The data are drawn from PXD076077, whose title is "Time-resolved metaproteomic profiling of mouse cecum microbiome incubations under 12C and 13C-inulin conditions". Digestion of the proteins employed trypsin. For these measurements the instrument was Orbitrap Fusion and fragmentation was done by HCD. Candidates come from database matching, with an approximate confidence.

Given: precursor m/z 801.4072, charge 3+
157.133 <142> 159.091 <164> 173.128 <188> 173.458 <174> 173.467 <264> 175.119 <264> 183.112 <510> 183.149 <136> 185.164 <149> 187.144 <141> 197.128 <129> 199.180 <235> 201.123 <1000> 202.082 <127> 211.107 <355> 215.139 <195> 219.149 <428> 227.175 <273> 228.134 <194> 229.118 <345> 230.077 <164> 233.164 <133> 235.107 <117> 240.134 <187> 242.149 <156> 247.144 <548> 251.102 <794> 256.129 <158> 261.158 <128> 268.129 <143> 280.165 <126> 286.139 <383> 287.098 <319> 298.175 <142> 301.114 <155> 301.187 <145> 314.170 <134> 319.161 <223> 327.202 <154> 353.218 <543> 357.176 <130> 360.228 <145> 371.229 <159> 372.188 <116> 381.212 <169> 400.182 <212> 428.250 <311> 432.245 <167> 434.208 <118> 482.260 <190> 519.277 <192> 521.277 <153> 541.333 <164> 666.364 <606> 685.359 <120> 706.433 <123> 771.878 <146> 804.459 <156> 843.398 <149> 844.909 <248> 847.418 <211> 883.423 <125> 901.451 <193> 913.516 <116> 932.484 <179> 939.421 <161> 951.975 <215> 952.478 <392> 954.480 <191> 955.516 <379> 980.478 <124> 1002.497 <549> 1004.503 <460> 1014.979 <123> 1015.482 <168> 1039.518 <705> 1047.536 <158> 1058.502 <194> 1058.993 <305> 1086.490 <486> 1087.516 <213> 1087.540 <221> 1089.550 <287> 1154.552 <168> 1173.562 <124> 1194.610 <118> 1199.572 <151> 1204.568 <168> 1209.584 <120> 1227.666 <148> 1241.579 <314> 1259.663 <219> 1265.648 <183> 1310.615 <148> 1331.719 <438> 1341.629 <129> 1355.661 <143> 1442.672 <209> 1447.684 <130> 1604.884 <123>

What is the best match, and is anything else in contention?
{"EVGITTLFVTHDQEEALSIGDK": "99%"}

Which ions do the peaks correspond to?
* 201.123 = a2+
* 211.107 = b2-H2O+
* 229.118 = b2+
* 268.129 = b3-H2O+
* 286.139 = b3+
* 314.170 = internal EAL
* 319.161 = y3+
* 360.228 = internal LFV
* 371.229 = internal VGIT
* 381.212 = b4-H2O+
* 432.245 = y4+
* 482.260 = b5-H2O+
* 519.277 = y5+
* 844.909 = y15++
* 901.451 = y16++
* 951.975 = y17++
* 952.478 = y17++ M+1
* 1002.497 = y18++
* 1089.550 = y10+
* 1204.568 = y11+
* 1341.629 = y12+
* 1442.672 = y13+

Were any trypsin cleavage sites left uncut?
Count: 0.

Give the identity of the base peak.
The peak at m/z 201.123 belongs to a2+, i.e. the first 2 residues (EV), charge 1+, minus CO.